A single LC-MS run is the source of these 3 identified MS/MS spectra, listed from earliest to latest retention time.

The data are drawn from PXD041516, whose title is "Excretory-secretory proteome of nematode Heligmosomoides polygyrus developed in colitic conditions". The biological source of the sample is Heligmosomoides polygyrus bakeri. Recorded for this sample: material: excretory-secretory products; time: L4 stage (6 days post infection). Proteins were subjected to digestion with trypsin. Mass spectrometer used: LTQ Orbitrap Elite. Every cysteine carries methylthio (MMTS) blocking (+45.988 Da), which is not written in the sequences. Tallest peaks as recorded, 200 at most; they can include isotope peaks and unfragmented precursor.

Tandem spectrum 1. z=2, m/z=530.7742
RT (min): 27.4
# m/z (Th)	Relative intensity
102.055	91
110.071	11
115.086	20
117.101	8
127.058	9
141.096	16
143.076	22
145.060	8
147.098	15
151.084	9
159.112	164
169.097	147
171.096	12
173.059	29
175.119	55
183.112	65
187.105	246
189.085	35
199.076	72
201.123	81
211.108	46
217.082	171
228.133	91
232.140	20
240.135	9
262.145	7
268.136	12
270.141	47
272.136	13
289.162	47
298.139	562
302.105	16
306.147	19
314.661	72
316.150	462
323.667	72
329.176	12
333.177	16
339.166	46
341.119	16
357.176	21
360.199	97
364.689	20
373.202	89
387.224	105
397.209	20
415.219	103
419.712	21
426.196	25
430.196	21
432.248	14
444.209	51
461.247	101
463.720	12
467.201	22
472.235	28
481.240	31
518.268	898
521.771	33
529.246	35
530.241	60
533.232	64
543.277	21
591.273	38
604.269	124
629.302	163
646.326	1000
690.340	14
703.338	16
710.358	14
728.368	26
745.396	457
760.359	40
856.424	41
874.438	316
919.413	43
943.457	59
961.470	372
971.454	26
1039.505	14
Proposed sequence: VSEVQGTANR
Match probability: 99%
Other candidates: none
Theoretical neutral mass: 1059.5309 Da | Precursor mass error: +2.8 ppm | Bonds covered: 9 of 9 | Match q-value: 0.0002 | Neutral mass: 1059.534 Da
Peak assignments:
y1 175.12
y2 289.16
y3 360.20
y4 461.25
y5 518.27
y6 646.33
y6(2+) 323.67
y7 745.40
y7(2+) 373.20
y8 874.44
y9 961.47
y9(2+) 481.24
b2 187.11
b3 316.15
b4 415.22
b5 543.28
y2-17 272.14
y6-17 629.30
y6-18(2+) 314.66
y7-17 728.37
y7-17(2+) 364.69
y8-18 856.42
y9-18 943.46
y9-18(2+) 472.24
b2-18 169.10
b3-18 298.14
b4-18 397.21
a2 159.11
a4 387.22
p-18(2+) 521.77
internal SE-28 189.09
internal SE 217.08
internal VQ 228.13
internal EVQ-18 339.17
internal EVQ 357.18
internal SEVQ 444.21
immonium E 102.06

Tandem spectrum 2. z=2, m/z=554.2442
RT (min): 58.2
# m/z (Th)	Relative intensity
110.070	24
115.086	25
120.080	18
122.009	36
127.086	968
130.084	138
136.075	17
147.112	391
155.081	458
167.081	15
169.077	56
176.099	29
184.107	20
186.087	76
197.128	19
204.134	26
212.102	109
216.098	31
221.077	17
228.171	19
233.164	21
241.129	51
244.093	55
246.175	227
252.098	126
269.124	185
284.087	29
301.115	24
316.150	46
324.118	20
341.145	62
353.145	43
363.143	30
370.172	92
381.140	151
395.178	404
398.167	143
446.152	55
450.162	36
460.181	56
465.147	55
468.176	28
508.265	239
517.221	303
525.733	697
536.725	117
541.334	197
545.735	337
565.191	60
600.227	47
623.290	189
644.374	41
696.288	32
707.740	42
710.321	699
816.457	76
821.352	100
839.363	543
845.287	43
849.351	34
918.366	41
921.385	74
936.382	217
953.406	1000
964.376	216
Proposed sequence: GPNESDICVK
Match probability: 99%
Other candidates: none
Theoretical neutral mass: 1106.4736 Da | Precursor mass error: +0.2 ppm | Bonds covered: 8 of 9 | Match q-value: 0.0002 | Neutral mass: 1106.474 Da
Peak assignments:
y1 147.11
y3 395.18
y4 508.27
y5 623.29
y6 710.32
y7 839.36
y8 953.41
y9(2+) 525.73
b2 155.08
b3 269.12
b4 398.17
b6 600.23
y1-17 130.08
y2-18 228.17
y7-18 821.35
y8-17 936.38
y9-17(2+) 517.22
b3-17 252.10
b4-17 381.14
b5-17 468.18
b7-17 696.29
b8-17 845.29
a2 127.09
a3 241.13
a4 370.17
p-17(2+) 545.74
internal PN-28 184.11
internal PN 212.10
internal NE-28 216.10
internal NE 244.09
internal SDI 316.15
internal PNE 341.15
internal NESD 446.15
internal SDIC 465.15

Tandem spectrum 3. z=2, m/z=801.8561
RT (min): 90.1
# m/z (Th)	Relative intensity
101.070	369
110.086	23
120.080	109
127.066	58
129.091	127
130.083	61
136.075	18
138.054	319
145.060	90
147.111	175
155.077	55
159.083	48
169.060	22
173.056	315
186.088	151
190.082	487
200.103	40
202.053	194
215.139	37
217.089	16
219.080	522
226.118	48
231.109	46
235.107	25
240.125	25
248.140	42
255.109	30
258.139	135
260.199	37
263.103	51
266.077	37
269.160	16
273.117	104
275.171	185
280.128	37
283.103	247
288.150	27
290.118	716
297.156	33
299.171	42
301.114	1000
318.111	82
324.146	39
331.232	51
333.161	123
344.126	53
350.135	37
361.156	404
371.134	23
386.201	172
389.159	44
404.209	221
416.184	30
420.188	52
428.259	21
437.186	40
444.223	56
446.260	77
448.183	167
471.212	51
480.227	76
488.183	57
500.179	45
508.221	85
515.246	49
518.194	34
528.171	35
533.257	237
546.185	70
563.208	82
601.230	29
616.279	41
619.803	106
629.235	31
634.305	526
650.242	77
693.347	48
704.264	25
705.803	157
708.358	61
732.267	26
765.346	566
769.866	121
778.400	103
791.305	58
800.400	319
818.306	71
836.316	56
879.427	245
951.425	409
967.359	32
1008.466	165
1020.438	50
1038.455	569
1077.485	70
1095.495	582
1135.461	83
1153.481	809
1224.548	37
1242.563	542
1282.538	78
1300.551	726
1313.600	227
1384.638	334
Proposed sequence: AM(ox)AAFSEGNFDDALK
Match probability: 99%
Other candidates: none
Theoretical neutral mass: 1601.7032 Da | Precursor mass error: -3.4 ppm | Bonds covered: 11 of 14 | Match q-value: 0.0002 | Neutral mass: 1601.698 Da
Peak assignments:
y1 147.11
y2 260.20
y3 331.23
y4 446.26
y6 708.36
y8 879.43
y9 1008.47
y10 1095.50
y11 1242.56
y12 1313.60
y13 1384.64
b2 219.08
b3 290.12
b4 361.16
b5 508.22
y10-18 1077.49
y11-18 1224.55
b3-64 226.12
b4-64 297.16
b5-64 444.22
a4 333.16
a5 480.23
internal EGN-18 283.10
internal EGN 301.11
internal M(ox)AAF 437.19
internal EGNF 448.18
immonium F 120.08